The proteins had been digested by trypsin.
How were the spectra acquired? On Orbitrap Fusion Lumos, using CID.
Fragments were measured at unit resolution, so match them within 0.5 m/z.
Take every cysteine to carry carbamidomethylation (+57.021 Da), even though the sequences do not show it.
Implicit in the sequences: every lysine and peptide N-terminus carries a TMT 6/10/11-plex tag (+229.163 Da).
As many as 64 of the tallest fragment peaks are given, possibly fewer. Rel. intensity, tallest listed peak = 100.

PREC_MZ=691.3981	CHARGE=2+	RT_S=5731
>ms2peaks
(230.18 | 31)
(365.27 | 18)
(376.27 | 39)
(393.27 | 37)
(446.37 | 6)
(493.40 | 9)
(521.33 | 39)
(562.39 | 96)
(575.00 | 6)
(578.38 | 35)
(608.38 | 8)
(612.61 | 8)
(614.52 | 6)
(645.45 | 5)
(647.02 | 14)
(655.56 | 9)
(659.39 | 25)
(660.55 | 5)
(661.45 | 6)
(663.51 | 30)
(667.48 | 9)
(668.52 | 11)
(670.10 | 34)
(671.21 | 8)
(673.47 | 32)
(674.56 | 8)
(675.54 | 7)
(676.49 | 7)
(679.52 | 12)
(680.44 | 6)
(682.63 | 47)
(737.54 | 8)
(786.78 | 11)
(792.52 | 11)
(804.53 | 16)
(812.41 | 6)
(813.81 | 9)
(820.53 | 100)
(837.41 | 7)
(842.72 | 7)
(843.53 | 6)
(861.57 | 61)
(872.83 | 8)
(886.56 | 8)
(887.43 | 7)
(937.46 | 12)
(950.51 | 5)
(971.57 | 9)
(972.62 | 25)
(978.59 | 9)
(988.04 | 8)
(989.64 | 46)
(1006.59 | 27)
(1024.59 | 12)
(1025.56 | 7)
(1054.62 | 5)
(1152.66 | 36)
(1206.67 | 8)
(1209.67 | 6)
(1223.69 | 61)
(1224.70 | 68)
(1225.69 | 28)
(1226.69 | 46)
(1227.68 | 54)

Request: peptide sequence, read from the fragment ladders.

The precursor ion (m/z 691.3981, charge 2+) has a neutral mass of 1380.782 Da.

Beginning at water plus a proton (19.018), read the y ions from the C-terminus:
y1 376.27: +357.25 = K(+229.16)
y2 562.39: +186.12 = W
y4 804.53: +242.14 = a gap that could be E + L/I, or N + Q
y5 861.57: +57.04 = G
y6 989.64: +128.07 = Q
What remains between the final y ion and the whole peptide (MH+)? 392.15 = Y with the terminal +229.16

b ladder, read from the N-terminal end, beginning with a proton (1.007):
b1 393.27: +392.26 = Y with the terminal +229.16
b2 521.33: +128.06 = Q
b3 578.38: +57.05 = G
b5 820.53: +242.15 = a gap that could be E + L/I, or N + Q
b6 1006.59: +186.06 = W
From the final b ion to the whole peptide (MH+ minus water): 357.19 = K(+229.16)

Sequence with mass gaps: YQG{242.15}WK.

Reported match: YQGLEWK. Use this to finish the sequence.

Gap 242.15 -> LE (242.127)
Calculated mass 1380.781 Da; observed 1380.782 Da.

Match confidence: 95%
Ion assignments:
376.27,y(1)
562.39,y(2)
804.53,y(4)
861.57,y(5)
989.64,y(6)
393.27,b(1)
521.33,b(2)
578.38,b(3)
820.53,b(5)
1006.59,b(6)
971.57,y(6)-H2O
972.62,y(6)-NH3
365.27,a(1)
493.40,a(2)
792.52,a(5)
978.59,a(6)
673.47,b(4)-H2O or y(3)-H2O
682.63,p-H2O++